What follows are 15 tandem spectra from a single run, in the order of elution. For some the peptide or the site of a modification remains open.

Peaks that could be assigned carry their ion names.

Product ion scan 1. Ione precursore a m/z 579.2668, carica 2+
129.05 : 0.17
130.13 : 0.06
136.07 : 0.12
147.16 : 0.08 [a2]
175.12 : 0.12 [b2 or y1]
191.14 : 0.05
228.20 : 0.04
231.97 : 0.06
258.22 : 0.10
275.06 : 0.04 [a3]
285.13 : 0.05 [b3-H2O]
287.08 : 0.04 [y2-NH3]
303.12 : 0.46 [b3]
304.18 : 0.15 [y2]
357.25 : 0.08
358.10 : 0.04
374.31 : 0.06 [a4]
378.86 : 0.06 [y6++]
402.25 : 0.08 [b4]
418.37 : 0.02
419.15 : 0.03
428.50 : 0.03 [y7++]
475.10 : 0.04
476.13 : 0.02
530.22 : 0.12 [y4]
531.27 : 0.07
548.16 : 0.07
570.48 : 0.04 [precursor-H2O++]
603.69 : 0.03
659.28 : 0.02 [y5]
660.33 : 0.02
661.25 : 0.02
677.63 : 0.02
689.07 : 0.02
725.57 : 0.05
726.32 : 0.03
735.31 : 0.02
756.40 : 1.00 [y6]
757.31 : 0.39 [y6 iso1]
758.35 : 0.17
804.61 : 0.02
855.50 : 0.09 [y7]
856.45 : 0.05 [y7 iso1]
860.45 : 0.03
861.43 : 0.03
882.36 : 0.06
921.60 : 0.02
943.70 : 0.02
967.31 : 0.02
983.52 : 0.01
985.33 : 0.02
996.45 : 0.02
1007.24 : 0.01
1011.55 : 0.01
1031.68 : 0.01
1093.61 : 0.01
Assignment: ACQVPEPEER
Probability: 90%
Runners-up: none close
Protein: Ras GTPase-activating-like protein IQGAP3 (IQGAP3, Q86VI3) | Taxon: Homo sapiens

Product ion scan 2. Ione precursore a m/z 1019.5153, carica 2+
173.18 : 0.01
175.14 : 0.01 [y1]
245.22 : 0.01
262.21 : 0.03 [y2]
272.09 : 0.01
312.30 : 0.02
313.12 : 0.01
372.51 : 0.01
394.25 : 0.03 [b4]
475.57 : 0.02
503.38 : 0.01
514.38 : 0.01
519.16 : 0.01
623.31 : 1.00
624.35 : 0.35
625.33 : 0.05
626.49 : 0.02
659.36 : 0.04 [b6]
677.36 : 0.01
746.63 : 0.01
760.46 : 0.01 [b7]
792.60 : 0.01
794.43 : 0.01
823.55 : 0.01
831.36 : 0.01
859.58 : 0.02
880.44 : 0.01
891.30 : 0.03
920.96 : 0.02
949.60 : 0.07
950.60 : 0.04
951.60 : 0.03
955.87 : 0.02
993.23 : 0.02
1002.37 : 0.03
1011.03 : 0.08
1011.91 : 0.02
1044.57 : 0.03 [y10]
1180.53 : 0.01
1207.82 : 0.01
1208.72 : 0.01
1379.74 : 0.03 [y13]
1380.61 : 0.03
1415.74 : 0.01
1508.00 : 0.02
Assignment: KAGHHQTAYNALLNAGESR
Probability: 90%
Runners-up: none close
PTMs: none | Elemental formula: C86H136N30O28 | Theoretical neutral mass: 2037.0140 Da | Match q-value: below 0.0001 | Protein: Serine/threonine-protein kinase ATR (ATR, Q13535) | Taxon: Homo sapiens | Residues whose order the peaks leave open: K1-H4, H5-Q6, A8-Y9, N10-E17

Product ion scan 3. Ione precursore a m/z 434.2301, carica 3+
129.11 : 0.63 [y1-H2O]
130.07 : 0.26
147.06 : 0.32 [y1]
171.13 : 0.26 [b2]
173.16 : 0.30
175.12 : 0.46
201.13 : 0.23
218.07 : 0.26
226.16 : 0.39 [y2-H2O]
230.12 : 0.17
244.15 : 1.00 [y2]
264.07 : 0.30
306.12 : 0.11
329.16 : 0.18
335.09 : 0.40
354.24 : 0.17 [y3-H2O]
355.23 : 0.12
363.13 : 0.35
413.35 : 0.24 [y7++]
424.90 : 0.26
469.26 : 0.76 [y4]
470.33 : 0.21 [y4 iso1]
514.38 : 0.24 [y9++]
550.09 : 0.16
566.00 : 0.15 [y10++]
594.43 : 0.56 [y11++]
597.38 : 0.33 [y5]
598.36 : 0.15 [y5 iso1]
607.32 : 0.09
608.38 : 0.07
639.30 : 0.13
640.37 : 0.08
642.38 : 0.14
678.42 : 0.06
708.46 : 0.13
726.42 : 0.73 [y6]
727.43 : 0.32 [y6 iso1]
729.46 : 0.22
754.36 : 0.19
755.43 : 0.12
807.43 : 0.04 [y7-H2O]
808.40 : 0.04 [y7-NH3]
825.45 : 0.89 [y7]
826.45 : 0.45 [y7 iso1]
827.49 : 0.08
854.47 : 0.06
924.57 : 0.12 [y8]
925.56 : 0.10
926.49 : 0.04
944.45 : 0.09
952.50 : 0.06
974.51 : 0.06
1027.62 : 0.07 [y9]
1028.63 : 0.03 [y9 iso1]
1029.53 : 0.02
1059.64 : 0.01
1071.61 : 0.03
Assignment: LGCCVVEKPQPK
Probability: 90%
Runners-up: none close
Protein: CDC42 small effector protein 1 (CDC42SE1, Q9NRR8) | Taxon: Homo sapiens

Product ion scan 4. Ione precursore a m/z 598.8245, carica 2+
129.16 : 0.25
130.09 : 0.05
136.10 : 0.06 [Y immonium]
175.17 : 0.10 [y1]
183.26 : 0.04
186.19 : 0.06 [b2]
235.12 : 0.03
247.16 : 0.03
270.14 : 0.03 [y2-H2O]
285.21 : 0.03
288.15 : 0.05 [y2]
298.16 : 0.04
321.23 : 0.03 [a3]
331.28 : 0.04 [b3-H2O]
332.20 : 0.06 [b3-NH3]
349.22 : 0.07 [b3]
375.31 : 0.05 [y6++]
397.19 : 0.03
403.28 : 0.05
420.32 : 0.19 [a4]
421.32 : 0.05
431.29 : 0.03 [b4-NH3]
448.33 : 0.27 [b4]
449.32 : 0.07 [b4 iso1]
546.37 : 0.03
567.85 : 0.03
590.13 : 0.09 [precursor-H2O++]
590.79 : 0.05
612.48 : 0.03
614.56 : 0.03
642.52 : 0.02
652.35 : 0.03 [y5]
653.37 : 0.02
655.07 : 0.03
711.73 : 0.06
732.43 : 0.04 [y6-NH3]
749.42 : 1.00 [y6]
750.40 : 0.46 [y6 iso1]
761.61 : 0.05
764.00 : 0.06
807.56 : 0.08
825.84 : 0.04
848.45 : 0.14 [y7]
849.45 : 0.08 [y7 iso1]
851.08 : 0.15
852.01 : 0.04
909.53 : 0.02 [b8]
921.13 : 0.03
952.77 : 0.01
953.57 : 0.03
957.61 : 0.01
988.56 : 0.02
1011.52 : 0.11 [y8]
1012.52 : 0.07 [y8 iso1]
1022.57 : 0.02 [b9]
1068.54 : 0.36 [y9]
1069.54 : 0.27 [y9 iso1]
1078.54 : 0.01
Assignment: KGYVPSNYIR
Probability: 99%
Runners-up: none close
PTMs: none | Elemental formula: C55H85N15O15 | Theoretical neutral mass: 1195.6350 Da | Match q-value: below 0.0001 | Protein: Dynamin-binding protein (DNMBP, Q6XZF7) | Taxon: Homo sapiens | Residues whose order the peaks leave open: S6-Y8

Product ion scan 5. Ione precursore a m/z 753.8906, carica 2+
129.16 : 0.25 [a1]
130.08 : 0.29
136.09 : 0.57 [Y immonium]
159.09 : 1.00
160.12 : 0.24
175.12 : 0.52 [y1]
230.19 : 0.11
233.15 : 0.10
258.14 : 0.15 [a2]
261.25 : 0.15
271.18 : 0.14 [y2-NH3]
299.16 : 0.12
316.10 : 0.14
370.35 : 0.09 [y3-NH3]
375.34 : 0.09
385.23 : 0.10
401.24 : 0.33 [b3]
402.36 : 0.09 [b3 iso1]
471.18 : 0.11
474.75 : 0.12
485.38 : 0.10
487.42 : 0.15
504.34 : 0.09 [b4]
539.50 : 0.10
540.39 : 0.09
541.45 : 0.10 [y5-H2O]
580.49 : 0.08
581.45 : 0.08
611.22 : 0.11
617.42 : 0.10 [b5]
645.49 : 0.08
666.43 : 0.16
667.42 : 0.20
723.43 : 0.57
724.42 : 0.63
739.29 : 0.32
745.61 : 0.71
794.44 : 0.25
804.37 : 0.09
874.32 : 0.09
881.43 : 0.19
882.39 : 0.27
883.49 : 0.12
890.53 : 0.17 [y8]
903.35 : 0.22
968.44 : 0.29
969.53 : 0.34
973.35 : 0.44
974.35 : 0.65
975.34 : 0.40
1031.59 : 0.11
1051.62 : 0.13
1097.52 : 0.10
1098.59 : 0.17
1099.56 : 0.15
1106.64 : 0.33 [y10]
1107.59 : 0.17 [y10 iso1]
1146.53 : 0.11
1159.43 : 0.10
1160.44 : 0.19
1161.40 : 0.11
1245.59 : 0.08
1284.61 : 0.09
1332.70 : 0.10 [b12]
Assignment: REDCLPYAATVLR
Probability: 90%
Runners-up: none close
Protein: Tubulin-specific chaperone D (TBCD, Q9BTW9) | Taxon: Homo sapiens

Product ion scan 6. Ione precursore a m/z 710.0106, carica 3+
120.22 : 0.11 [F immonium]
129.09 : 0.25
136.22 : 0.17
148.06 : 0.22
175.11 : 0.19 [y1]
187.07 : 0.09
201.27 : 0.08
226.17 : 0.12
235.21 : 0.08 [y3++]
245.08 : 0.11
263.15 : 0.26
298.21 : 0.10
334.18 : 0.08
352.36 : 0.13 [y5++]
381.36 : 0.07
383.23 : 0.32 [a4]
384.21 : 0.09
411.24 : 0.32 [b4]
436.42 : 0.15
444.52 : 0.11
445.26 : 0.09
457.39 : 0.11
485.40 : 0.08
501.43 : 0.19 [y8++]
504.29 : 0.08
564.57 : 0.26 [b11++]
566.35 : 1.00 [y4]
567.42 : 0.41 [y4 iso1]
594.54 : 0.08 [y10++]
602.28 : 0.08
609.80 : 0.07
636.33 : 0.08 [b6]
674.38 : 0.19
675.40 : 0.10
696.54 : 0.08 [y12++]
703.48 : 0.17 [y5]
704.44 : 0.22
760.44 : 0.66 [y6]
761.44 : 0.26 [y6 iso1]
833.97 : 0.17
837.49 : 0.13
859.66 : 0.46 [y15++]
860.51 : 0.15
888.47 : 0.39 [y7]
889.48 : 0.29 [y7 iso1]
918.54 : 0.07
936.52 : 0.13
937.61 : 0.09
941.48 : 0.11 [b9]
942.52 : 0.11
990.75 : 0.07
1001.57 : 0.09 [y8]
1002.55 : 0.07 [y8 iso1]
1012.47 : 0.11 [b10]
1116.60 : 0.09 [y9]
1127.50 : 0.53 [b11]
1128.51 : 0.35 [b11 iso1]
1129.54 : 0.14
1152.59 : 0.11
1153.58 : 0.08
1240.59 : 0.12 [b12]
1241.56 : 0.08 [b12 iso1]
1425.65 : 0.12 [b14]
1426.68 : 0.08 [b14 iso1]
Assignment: LGCHPQTGFADIQGHPFFR
Probability: 90%
Runners-up: none close
Protein: Protein kinase C iota type (PRKCI, P41743) | Taxon: Homo sapiens

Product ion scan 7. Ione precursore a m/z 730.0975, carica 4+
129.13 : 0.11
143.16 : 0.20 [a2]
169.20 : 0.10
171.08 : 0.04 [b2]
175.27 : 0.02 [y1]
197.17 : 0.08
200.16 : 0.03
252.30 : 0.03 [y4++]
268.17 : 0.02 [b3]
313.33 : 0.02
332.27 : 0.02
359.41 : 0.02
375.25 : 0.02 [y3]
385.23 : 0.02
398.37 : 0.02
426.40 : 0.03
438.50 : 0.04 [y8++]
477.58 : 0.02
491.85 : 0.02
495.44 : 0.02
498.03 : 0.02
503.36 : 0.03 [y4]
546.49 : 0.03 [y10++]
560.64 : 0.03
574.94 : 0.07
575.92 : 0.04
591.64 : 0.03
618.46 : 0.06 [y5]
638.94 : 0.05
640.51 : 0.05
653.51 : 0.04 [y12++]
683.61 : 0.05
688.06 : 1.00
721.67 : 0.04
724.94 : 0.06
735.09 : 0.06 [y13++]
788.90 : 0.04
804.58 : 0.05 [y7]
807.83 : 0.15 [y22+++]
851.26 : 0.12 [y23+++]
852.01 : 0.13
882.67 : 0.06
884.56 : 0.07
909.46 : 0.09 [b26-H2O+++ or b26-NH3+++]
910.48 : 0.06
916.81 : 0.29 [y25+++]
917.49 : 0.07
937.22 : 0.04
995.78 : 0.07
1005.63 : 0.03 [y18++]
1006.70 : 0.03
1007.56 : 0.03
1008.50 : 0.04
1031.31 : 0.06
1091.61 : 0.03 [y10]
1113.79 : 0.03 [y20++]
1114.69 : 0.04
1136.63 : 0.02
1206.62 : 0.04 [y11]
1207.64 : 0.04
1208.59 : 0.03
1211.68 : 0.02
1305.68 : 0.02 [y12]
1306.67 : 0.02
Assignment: GIPVMGHSEGICHMYVDSEASVDKVTR
Probability: 90%
Runners-up: none close
Protein: Delta-1-pyrroline-5-carboxylate synthase (ALDH18A1, P54886) | Taxon: Homo sapiens

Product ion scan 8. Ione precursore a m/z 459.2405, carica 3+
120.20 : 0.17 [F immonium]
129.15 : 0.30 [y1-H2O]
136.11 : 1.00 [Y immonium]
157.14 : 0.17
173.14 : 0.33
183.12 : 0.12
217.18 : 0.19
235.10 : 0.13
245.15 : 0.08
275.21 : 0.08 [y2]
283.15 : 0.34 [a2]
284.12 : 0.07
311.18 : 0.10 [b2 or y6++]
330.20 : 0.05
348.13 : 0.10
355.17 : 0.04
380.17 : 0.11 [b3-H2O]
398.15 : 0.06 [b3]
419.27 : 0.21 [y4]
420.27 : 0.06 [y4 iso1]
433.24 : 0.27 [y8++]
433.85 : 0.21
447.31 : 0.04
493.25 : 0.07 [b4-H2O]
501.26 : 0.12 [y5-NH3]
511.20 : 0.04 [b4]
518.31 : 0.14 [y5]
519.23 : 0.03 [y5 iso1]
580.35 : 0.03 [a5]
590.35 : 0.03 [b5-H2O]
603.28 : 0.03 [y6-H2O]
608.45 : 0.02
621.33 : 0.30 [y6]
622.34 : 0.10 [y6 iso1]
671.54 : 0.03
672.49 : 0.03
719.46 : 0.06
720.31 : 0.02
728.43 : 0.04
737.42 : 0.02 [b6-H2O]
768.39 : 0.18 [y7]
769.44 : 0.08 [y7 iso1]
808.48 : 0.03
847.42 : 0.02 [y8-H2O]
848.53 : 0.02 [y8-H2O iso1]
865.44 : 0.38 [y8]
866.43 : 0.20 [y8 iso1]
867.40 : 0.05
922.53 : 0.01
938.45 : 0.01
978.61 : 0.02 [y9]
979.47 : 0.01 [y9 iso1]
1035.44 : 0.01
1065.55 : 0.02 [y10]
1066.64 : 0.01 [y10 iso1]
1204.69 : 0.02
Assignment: YFSLPFCVGSKK
Probability: 90%
Runners-up: none close
Protein: Transmembrane 9 superfamily member 3 (TM9SF3, Q9HD45) | Taxon: Homo sapiens

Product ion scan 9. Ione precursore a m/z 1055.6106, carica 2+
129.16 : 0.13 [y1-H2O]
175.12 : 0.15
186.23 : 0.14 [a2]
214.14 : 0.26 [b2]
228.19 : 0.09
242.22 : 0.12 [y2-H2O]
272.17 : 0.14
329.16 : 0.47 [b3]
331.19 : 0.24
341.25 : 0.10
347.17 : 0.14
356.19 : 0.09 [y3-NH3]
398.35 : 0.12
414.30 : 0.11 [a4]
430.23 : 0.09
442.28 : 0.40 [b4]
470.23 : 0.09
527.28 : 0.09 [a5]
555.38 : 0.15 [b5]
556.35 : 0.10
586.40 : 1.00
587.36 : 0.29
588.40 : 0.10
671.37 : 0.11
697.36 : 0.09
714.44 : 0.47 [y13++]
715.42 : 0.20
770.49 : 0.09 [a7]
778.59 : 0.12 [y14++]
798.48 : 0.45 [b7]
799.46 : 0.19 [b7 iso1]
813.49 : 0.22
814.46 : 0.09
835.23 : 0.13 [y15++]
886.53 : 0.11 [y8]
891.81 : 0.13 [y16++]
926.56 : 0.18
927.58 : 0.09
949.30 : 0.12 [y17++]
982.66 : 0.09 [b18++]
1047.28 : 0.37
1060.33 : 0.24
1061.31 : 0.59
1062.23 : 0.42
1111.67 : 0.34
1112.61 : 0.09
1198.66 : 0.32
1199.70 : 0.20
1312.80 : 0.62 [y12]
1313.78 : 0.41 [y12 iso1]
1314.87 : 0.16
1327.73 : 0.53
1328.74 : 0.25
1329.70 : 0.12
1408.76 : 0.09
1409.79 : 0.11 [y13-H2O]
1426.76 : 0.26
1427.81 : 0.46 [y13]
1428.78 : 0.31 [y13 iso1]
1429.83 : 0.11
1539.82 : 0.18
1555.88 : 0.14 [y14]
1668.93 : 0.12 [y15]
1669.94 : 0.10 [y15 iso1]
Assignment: NVDILKDPETVKQLGSILK
Probability: 90%
Runners-up: none close
PTMs: none | Elemental formula: C94H164N24O30 | Theoretical neutral mass: 2109.2045 Da | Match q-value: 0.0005 | Protein: Exportin-1 (XPO1, O14980) | Taxon: Homo sapiens | Residues whose order the peaks leave open: N1-V2, P8-V11, K12-L18

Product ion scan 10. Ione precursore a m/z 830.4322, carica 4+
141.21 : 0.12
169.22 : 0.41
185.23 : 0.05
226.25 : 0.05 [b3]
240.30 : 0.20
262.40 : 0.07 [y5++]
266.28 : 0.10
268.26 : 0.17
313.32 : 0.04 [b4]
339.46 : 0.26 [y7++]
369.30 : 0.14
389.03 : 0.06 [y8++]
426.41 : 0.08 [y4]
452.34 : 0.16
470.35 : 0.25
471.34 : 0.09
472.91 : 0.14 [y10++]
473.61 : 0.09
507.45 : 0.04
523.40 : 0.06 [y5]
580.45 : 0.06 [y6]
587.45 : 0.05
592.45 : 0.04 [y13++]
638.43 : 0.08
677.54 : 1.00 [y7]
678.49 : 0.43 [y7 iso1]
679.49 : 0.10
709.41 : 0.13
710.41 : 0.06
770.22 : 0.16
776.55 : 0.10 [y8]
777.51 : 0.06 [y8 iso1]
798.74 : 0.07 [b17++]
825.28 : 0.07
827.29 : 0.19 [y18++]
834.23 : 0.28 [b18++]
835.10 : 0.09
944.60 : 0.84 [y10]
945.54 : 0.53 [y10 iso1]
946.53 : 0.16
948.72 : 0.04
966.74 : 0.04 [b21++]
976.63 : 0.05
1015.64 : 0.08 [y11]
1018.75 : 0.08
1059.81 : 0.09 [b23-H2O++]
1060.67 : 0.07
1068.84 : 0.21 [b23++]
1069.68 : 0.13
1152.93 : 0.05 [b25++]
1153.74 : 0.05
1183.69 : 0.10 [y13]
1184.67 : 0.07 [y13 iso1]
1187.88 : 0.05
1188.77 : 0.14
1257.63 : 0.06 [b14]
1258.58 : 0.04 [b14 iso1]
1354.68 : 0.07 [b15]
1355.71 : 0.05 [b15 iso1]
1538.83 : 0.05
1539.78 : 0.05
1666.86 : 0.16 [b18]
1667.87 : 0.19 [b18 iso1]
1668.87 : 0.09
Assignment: GAPSPGVLGPHASEPQLAPPACTPAAPAVPGPPGPR
Probability: 90%
Runners-up: none close
Protein: Serine/threonine-protein kinase PAK 4 (PAK4, O96013) | Taxon: Homo sapiens

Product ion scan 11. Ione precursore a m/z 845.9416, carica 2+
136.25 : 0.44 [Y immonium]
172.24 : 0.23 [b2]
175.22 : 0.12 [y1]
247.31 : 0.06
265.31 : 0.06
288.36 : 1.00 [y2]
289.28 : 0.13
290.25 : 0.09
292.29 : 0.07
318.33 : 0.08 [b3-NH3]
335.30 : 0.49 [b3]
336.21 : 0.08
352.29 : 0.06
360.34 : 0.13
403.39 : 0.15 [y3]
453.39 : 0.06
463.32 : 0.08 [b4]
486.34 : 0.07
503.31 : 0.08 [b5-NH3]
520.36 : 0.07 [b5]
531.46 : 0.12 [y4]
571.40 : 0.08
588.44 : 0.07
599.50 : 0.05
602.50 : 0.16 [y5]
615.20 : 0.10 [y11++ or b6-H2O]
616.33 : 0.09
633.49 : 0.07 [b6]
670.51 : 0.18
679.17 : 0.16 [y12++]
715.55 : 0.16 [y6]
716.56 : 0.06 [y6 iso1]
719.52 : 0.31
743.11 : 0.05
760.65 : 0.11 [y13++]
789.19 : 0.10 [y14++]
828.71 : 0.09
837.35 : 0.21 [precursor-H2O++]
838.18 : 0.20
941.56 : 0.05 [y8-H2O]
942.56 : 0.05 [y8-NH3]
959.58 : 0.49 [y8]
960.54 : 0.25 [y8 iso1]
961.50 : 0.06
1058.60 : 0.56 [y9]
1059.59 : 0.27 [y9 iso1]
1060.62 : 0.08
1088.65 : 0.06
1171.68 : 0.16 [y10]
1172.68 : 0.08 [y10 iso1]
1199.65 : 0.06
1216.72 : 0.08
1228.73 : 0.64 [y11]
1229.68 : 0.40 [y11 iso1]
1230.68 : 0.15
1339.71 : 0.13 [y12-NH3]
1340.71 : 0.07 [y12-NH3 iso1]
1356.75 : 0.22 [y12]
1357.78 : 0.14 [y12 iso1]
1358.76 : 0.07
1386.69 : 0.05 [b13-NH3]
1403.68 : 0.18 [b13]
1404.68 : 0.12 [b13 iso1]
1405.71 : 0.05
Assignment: NGYQGLVDELAKDIR
Probability: 99%
Runners-up: none close
PTMs: none | Elemental formula: C73H119N21O25 | Theoretical neutral mass: 1689.8686 Da | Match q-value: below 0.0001 | Protein: Ras GTPase-activating-like protein IQGAP3 (IQGAP3, Q86VI3) | Taxon: Homo sapiens | Residues whose order the peaks leave open: D8-E9

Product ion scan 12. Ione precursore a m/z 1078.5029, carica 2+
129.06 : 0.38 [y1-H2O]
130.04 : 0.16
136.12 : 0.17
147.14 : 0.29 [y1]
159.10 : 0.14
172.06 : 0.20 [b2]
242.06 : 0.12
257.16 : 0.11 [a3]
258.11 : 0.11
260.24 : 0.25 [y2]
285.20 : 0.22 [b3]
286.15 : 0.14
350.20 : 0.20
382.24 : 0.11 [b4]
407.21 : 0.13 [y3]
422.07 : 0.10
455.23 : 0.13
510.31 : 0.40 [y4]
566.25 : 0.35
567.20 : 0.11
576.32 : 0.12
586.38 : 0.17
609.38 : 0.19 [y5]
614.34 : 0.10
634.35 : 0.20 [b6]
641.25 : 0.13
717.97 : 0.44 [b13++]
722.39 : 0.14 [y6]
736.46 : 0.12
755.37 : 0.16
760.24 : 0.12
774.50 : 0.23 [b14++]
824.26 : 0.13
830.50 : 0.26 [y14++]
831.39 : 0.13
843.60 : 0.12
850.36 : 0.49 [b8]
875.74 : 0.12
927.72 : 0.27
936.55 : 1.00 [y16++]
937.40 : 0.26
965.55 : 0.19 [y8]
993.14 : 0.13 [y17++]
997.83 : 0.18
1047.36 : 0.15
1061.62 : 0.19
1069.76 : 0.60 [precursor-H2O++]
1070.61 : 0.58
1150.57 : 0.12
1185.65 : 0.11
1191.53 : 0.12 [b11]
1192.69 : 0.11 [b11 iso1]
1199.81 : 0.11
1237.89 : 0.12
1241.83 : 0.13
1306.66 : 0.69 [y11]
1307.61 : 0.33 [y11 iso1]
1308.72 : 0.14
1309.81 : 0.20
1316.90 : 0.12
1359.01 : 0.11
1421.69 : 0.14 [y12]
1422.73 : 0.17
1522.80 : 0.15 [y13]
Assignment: NGLPDHTDPEDNEIVCFLK
Probability: 90%
Runners-up: none close
Protein: GTPase-activating protein and VPS9 domain-containing protein 1 (GAPVD1, Q14C86) | Taxon: Homo sapiens

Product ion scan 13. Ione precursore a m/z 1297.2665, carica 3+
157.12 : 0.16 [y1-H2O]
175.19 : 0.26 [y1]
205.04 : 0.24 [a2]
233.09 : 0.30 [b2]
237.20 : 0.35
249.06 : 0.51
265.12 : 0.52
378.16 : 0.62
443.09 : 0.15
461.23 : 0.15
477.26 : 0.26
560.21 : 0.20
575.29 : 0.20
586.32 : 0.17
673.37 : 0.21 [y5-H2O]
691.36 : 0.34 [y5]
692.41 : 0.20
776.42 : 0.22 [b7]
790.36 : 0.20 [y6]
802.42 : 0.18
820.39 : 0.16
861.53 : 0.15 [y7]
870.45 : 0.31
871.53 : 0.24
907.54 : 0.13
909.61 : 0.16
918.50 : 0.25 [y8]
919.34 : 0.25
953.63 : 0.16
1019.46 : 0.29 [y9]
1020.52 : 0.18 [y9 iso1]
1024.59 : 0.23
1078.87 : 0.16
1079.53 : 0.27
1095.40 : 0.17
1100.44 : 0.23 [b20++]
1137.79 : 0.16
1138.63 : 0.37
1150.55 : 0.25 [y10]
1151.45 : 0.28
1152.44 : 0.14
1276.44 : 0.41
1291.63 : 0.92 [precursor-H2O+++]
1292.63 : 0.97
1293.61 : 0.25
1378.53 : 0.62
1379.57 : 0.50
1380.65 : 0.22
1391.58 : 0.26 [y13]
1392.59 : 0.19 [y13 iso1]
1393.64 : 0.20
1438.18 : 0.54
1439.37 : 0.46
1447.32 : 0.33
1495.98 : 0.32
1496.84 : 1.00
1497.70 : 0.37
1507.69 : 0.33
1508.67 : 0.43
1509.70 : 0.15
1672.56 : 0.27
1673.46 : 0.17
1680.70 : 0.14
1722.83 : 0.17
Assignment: TMIGEPM[+15.9949]NFVHLTHIGSGEMGAGDGLAMTGAVQEQMR
Probability: 35%
Runners-up: TM[+15.9949]IGEPMNFVHLTHIGSGEMGAGDGLAMTGAVQEQMR (prob. 30%); TMIGEPMNFVHLTHIGSGEM[+15.9949]GAGDGLAMTGAVQEQMR (prob. 20%)
Too few site-determining ions to place the modification firmly.
Protein: CDC42 small effector protein 1 (CDC42SE1, Q9NRR8) | Taxon: Homo sapiens

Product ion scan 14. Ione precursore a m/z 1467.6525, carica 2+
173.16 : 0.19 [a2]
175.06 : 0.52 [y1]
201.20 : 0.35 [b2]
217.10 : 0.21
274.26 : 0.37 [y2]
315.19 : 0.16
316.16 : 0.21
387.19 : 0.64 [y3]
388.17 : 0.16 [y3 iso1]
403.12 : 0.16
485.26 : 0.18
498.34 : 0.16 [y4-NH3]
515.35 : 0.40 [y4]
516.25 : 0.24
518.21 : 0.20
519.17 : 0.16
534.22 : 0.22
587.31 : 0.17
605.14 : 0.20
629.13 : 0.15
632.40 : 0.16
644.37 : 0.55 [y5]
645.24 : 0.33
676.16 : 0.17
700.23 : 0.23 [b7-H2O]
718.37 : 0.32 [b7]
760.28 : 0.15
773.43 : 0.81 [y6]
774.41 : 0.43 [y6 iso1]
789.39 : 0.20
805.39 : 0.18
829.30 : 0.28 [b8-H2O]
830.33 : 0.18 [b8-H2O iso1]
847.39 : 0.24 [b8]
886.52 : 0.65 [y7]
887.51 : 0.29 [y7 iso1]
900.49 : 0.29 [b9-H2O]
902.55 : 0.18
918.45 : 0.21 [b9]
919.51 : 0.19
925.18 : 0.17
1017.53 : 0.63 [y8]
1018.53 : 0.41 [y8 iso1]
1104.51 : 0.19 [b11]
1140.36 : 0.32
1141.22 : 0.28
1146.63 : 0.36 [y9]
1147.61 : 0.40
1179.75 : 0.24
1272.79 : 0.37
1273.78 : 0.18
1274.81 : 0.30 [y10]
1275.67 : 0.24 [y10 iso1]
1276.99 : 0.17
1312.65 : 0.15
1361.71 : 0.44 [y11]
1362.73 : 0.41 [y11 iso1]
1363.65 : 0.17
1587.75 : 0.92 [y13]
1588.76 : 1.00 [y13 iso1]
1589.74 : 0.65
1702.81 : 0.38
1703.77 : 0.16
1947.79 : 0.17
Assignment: SLLCGEDEAADENPESQEMLEEQLVR
Probability: 90%
Runners-up: none close
Protein: Exportin-5 (XPO5, Q9HAV4) | Taxon: Homo sapiens

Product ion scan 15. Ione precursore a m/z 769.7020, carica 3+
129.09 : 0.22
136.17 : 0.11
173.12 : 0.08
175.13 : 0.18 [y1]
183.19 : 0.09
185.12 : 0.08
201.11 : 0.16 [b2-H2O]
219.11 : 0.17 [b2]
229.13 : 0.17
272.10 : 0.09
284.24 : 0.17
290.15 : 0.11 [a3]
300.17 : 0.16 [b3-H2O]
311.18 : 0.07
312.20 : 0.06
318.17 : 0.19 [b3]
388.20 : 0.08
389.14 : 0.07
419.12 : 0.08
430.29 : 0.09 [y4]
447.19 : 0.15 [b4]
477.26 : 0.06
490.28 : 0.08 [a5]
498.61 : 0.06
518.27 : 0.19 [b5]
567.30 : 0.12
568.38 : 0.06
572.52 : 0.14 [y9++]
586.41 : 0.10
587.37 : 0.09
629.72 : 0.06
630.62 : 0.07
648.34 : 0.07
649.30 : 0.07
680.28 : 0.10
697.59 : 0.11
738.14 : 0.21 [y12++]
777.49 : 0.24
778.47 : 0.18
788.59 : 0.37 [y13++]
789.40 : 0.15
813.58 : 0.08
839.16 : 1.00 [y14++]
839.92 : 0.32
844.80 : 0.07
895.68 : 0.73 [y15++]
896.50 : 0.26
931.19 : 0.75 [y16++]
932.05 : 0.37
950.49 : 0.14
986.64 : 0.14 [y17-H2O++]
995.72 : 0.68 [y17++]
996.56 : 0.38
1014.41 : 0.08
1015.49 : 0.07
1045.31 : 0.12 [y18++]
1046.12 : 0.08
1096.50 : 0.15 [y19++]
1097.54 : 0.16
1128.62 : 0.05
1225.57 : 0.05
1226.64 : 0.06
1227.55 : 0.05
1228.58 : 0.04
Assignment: DCVEALTTSEDIERWEAALR
Probability: 90%
Runners-up: none close
Protein: Telomere length regulation protein TEL2 homolog (TELO2, Q9Y4R8) | Taxon: Homo sapiens

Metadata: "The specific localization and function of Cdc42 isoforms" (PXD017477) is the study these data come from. The sample originates from Homo sapiens. Sample details: strain: HEK; material: cell lysate; extract: GFP-Trap immunoprecipitation, on-bead trypsin/LysC digest; time: 2 days after transfection. The protease used was trypsin. Data were collected with HCD fragmentation on Orbitrap Fusion. Fragment masses are of low resolution, good to about 0.5 m/z.